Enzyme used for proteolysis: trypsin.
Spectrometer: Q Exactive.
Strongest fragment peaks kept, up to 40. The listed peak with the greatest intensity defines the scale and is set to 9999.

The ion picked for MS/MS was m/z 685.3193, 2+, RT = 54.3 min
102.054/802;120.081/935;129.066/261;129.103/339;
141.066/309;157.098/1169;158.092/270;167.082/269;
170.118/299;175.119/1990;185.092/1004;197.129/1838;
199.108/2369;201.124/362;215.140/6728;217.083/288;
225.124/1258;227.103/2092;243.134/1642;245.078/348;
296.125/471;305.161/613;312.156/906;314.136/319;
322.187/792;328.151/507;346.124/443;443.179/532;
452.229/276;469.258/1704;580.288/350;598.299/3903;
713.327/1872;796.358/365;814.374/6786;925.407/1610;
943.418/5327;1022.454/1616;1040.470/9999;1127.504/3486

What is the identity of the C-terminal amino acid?
Arginine (R).

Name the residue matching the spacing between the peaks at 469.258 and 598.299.
The match is glutamate (E): gap 129.041, residue mass 129.043.

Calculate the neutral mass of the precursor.
1368.624 Da, where the mass equals 2 times (m/z − 1.00728).

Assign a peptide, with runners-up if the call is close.
ELSPETDEFFR
ID confidence: almost certain, 99%

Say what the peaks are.
102.054 -> a1 | 120.081 -> immonium F | 157.098 -> internal SP-CO | 158.092 -> y1-NH3 | 167.082 -> internal SP-H2O | 175.119 -> y1 | 185.092 -> internal SP | 199.108 -> internal PE-CO | 201.124 -> internal LS | 215.140 -> a2 | 217.083 -> internal TD | 225.124 -> b2-H2O | 227.103 -> internal PE | 243.134 -> b2 | 245.078 -> internal DE | 296.125 -> internal SPE-H2O | 305.161 -> y2-NH3 | 312.156 -> b3-H2O | 314.136 -> internal SPE | 322.187 -> y2 | 328.151 -> internal PET | 346.124 -> internal ETD | 443.179 -> internal PETD | 452.229 -> y3-NH3 | 469.258 -> y3 | 580.288 -> y4-H2O | 598.299 -> y4 | 713.327 -> y5 | 796.358 -> y6-H2O | 814.374 -> y6 | 925.407 -> y7-H2O | 943.418 -> y7 | 1022.454 -> y8-H2O | 1040.470 -> y8 | 1127.504 -> y9

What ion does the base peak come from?
m/z 1040.470 corresponds to y8, i.e. the last 8 residues (PETDEFFR), charge 1+.

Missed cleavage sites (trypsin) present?
Missed cleavages: none.

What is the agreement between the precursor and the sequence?
The calculated value is m/z 685.3172, and the resulting error is +3.1 ppm.

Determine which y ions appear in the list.
y1, y2, y3, y4, y5, y6, y7, y8 and y9.